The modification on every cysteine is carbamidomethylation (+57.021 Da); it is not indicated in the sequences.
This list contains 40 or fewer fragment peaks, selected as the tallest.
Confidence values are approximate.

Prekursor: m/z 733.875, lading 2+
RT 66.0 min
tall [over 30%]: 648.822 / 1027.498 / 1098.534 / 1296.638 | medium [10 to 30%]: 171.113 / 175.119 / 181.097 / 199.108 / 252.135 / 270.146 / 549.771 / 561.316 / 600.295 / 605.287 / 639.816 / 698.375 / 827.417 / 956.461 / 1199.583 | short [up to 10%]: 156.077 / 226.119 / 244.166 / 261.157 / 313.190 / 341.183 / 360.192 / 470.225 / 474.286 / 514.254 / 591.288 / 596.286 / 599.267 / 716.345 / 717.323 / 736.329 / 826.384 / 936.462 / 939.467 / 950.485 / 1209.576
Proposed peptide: GIPTAAEEHSLWR [secure, 99%]
Mods: none | Intensity explained: 86% | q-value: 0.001 | Peptide ends: one end was not made by the enzyme | Order not fixed by the main ion series: G1-I2, L11-W12
Peaks accounted for: 175.119: y1; 474.286: y3; 561.316: y4; 698.375: y5; 827.417: y6; 956.461: y7; 1027.498: y8; 514.254: y8++; 1098.534: y9; 549.771: y9++; 1199.583: y10; 600.295: y10++; 1296.638: y11; 648.822: y11++; 171.113: b2; 470.225: y7-NH3++; 591.288: y10-H2O++; 639.816: y11-H2O++; 181.097: internal PT-H2O; 199.108: internal PT; 252.135: internal PTA-H2O; 270.146: internal PTA; 341.183: internal PTAA; 599.267: internal PTAAEE

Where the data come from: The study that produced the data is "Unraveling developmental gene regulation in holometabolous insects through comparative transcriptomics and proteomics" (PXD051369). The sample was prepared from Bombyx mori. Recorded for this sample: material: whole animal; time: pupa, day 3 post-pupation; stage: pupa. enzyme=trypsin. Instrument used: Orbitrap Exploris 480. Fragmentation used: HCD.